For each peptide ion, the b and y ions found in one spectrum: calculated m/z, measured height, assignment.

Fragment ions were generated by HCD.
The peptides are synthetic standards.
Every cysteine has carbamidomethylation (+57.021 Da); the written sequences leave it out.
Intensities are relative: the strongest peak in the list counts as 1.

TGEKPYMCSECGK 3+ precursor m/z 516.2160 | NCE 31
147.113, 0.71 (y1)
159.076, 0.58 (b2)
204.134, 0.27 (y2)
288.119, 0.08 (b3)
364.165, 0.53 (y3)
370.639, 0.23 (y6 2+)
404.189, 0.12 (b7 2+)
416.214, 0.30 (b4)
493.208, 0.14 (y4)
513.267, 0.11 (b5)
566.217, 0.17 (y9 2+)
580.240, 0.84 (y5)
630.265, 0.13 (y10 2+)
676.330, 0.69 (b6)
723.297, 0.63 (y12 2+)
740.270, 1.00 (y6)
807.371, 0.40 (b7)
871.311, 0.17 (y7)
1131.427, 0.47 (y9)

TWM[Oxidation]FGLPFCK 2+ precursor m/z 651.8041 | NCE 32
147.113, 0.12 (y1)
288.134, 0.41 (b2)
307.143, 0.30 (y2)
435.170, 0.11 (b3)
454.212, 0.07 (y3)
551.265, 1.00 (y4)
601.280, 0.02 (y9 2+)
664.349, 0.09 (y5)
721.370, 0.28 (y6)
868.439, 0.45 (y7)
1015.474, 0.39 (y8)

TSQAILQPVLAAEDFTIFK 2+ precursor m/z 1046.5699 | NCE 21
294.181, 0.03 (y2)
317.146, 0.03 (b3)
388.183, 0.20 (b4)
501.267, 0.34 (b5)
508.313, 0.01 (y4)
614.351, 0.30 (b6)
655.381, 0.01 (y5)
739.898, 0.02 (y13 2+)
742.409, 0.45 (b7)
839.462, 0.01 (b8)
888.501, 0.01 (y16 2+)
899.451, 0.03 (y7)
938.531, 0.03 (b9)
952.530, 0.03 (y17 2+)
970.488, 0.07 (y8)
1041.525, 0.08 (y9)
1051.615, 0.04 (b10)
1122.652, 0.03 (b11)
1154.609, 0.04 (y10)
1193.689, 0.01 (b12)
1350.730, 1.00 (y12)
1478.789, 0.27 (y13)
1591.873, 0.28 (y14)
1704.957, 0.04 (y15)

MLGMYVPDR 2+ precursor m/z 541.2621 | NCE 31
175.119, 0.10 (y1)
245.132, 0.17 (b2)
302.153, 0.23 (b3)
387.199, 0.19 (y3)
390.689, 0.01 (y6 2+)
433.194, 0.01 (b4)
475.742, 0.01 (y8 2+)
486.267, 0.14 (y4)
649.330, 0.34 (y5)
780.371, 0.09 (y6)
837.392, 1.00 (y7)
950.476, 0.15 (y8)

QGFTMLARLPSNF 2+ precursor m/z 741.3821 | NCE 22
166.086, 0.03 (y1)
186.087, 0.07 (b2)
280.129, 0.11 (y2)
333.156, 0.25 (b3)
367.161, 0.02 (y3)
434.203, 0.10 (b4)
464.214, 1.00 (y4)
509.779, 0.03 (b9 2+)
524.784, 0.01 (y9 2+)
558.305, 0.05 (b10 2+)
565.244, 0.08 (b5)
575.308, 0.01 (y10 2+)
577.298, 0.25 (y5)
601.821, 0.03 (b11 2+)
648.842, 0.04 (y11 2+)
658.843, 0.25 (b12 2+)
677.353, 0.02 (y12 2+)
678.328, 0.11 (b6)
733.399, 0.50 (y6)
749.365, 0.08 (b7)
804.436, 0.46 (y7)
905.466, 0.17 (b8)
917.520, 0.38 (y8)
1018.550, 0.64 (b9)
1048.561, 0.17 (y9)
1149.609, 0.27 (y10)
1202.635, 0.05 (b11)
1296.677, 0.05 (y11)
1353.698, 0.03 (y12)

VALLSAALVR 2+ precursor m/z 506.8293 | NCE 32
171.113, 0.41 (b2)
175.119, 0.06 (y1)
274.187, 0.03 (y2)
284.197, 0.32 (b3)
308.692, 0.01 (y6 2+)
365.235, 0.01 (y7 2+)
387.271, 0.03 (y3)
397.281, 0.01 (b4)
421.777, 0.01 (y8 2+)
457.295, 0.01 (y9 2+)
458.309, 0.12 (y4)
484.313, 0.01 (b5)
529.346, 0.19 (y5)
555.350, 0.01 (b6)
616.378, 1.00 (y6)
729.462, 0.55 (y7)
739.471, 0.01 (b8)
842.546, 0.32 (y8)
913.583, 0.14 (y9)

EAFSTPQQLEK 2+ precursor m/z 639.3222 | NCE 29
147.113, 0.05 (y1)
201.087, 0.23 (b2)
276.155, 0.04 (y2)
348.155, 0.06 (b3)
371.708, 0.10 (y6 2+)
389.239, 0.04 (y3)
422.232, 0.04 (y7 2+)
435.187, 0.02 (b4)
517.298, 0.06 (y4)
536.235, 0.01 (b5)
539.282, 0.02 (y9 2+)
645.357, 0.05 (y5)
742.409, 1.00 (y6)
843.457, 0.24 (y7)
930.489, 0.41 (y8)
1077.557, 0.18 (y9)
1148.595, 0.01 (y10)

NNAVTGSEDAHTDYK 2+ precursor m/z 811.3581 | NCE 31
147.113, 0.04 (y1)
229.093, 0.67 (b2)
300.130, 1.00 (b3)
310.176, 0.13 (y2)
399.199, 0.13 (b4)
425.190, 0.03 (y7 2+)
425.203, 0.03 (y3)
500.246, 0.04 (b5)
526.251, 0.08 (y4)
561.739, 0.03 (y10 2+)
612.262, 0.09 (y11 2+)
663.310, 0.11 (y5)
734.347, 0.12 (y6)
849.374, 0.06 (y7)
978.416, 0.05 (y8)
1065.448, 0.07 (y9)
1122.470, 0.35 (y10)
1223.517, 0.75 (y11)
1312.540, 0.03 (b13)
1322.586, 0.25 (y12)
1393.623, 0.11 (y13)

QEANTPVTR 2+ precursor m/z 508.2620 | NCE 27
175.119, 0.08 (y1)
236.648, 0.04 (y4 2+)
258.108, 0.21 (b2)
276.167, 0.14 (y2)
287.171, 0.02 (y5 2+)
329.146, 0.08 (b3)
344.193, 0.01 (y6 2+)
375.235, 0.05 (y3)
379.711, 0.02 (y7 2+)
443.188, 0.01 (b4)
472.288, 1.00 (y4)
544.236, 0.01 (b5)
573.336, 0.28 (y5)
687.378, 0.27 (y6)
758.416, 0.59 (y7)
887.458, 0.09 (y8)

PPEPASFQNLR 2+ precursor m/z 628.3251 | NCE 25
175.119, 0.07 (y1)
195.113, 0.10 (b2)
324.155, 0.47 (b3)
402.246, 0.03 (y3)
418.225, 0.01 (y7 2+)
466.751, 0.51 (y8 2+)
492.245, 0.03 (b5)
530.305, 0.07 (y4)
531.272, 0.06 (y9 2+)
579.277, 0.01 (b6)
579.799, 0.90 (y10 2+)
677.373, 0.06 (y5)
764.405, 0.10 (y6)
835.442, 0.06 (y7)
854.404, 0.03 (b8)
932.495, 1.00 (y8)
968.447, 0.04 (b9)
1061.537, 0.20 (y9)
1081.531, 0.04 (b10)
1158.590, 0.21 (y10)

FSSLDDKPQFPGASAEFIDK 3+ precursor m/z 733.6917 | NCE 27
147.113, 0.62 (y1)
235.108, 0.53 (b2)
262.140, 0.17 (y2)
322.140, 0.10 (b3)
326.171, 0.13 (y5 2+)
435.224, 0.11 (b4)
517.761, 1.00 (y10 2+)
522.292, 0.15 (y4)
583.280, 0.16 (b10 2+)
591.295, 0.18 (y11 2+)
651.335, 0.13 (y5)
655.325, 0.19 (y12 2+)
722.372, 0.23 (y6)
767.899, 0.16 (y14 2+)
809.404, 0.28 (y7)
825.412, 0.26 (y15 2+)
880.441, 0.30 (y8)
882.926, 0.48 (y16 2+)
937.463, 0.39 (y9)
939.468, 0.42 (y17 2+)
982.984, 0.69 (y18 2+)
1018.484, 0.24 (b9)
1026.500, 0.28 (y19 2+)
1034.515, 0.78 (y10)
1165.552, 0.20 (b10)
1406.695, 0.17 (y13)

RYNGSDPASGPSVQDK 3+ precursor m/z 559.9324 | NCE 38
147.113, 0.05 (y1)
246.122, 0.01 (b4 2+)
262.140, 0.06 (y2)
289.638, 0.01 (b5 2+)
320.172, 0.02 (b2)
337.179, 0.10 (y6 2+)
347.151, 0.01 (b6 2+)
365.690, 0.01 (y7 2+)
390.198, 0.09 (y3)
395.678, 0.04 (b7 2+)
431.196, 0.01 (b8 2+)
434.215, 0.03 (b3)
489.267, 0.06 (y4)
491.236, 0.04 (b4)
493.251, 0.02 (y10 2+)
576.299, 0.10 (y5)
578.268, 0.07 (b5)
673.352, 0.15 (y6)
693.295, 1.00 (b6)
730.373, 0.09 (y7)
790.348, 0.02 (b7)
817.405, 0.17 (y8)
861.385, 0.05 (b8)
888.442, 0.03 (y9)
948.417, 0.01 (b9)
985.495, 0.01 (y10)
1005.438, 0.01 (b10)

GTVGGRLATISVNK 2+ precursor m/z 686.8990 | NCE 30
147.113, 0.39 (y1)
159.076, 0.04 (b2)
261.156, 1.00 (y2)
315.166, 0.01 (b4)
360.224, 0.18 (y3)
447.256, 0.40 (y4)
463.775, 0.04 (b10 2+)
507.291, 0.08 (b11 2+)
528.289, 0.06 (b6)
529.819, 0.02 (y10 2+)
558.330, 0.08 (y11 2+)
560.340, 0.08 (y5)
607.864, 0.12 (y12 2+)
613.846, 0.03 (b13 2+)
641.373, 0.06 (b7)
658.388, 0.02 (y13 2+)
661.388, 0.09 (y6)
712.410, 0.17 (b8)
732.425, 0.04 (y7)
813.458, 0.23 (b9)
845.509, 0.04 (y8)
926.542, 0.50 (b10)
1013.574, 0.50 (b11)
1058.632, 0.01 (y10)
1112.642, 0.84 (b12)
1115.653, 0.09 (y11)
1214.722, 0.01 (y12)
1226.685, 0.38 (b13)